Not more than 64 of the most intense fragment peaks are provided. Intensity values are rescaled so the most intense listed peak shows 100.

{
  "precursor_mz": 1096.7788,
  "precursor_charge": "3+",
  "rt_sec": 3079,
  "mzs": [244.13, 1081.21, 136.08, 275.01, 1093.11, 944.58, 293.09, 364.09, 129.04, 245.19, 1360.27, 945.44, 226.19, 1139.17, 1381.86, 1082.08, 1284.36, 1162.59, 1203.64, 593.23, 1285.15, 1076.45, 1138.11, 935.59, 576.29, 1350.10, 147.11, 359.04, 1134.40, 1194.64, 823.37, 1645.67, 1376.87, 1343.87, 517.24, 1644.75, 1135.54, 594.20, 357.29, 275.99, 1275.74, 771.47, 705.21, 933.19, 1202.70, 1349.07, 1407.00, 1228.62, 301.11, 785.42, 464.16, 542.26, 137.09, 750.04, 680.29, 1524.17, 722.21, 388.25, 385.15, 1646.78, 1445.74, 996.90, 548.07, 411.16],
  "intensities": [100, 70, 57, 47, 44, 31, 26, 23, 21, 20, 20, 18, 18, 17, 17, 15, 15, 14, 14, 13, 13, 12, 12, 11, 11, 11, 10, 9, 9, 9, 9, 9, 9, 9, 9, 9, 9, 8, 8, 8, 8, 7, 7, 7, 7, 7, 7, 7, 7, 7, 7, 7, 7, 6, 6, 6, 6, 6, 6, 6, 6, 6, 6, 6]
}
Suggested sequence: [Acetyl]-SYANDEYEGSQDPYSYKADYDMHTGDPK (very likely)
Mods: acetylation on the N-terminus; Elemental formula: C142H194N34O55S; Mass error: -0.1 ppm; Share of listed intensity explained: 46%; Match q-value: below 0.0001; From protein: Eukaryotic translation initiation factor 3 subunit L (EIF3L, A0A974D2F1); Position in protein: 2-29; Precursor neutral mass: 3287.315 Da
Explained peaks: 244.13: y2, 136.08: imm. Y, 275.01: b2-H2O, 944.58: y16^2, 293.09: b2, 364.09: b3, 129.04: y1-H2O, 226.19: y2-H2O, 1284.36: y22^2, 593.23: b5, 1138.11: y20^2, 935.59: y16-H2O^2, 576.29: b5-NH3, 147.11: y1, 359.04: y3, 517.24: y5, 1202.70: y21^2, 785.42: y7, 722.21: b6

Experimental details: The origin of the sample is Xenopus laevis. The sample: material: egg extract; extract: biotinylated H3.3 N-terminal tail peptide pull-down, streptavidin beads. Proteolysis: trypsin. For these measurements the instrument was Orbitrap Fusion and fragmentation was done by HCD. The fragment scans are low resolution (about ±0.5 m/z).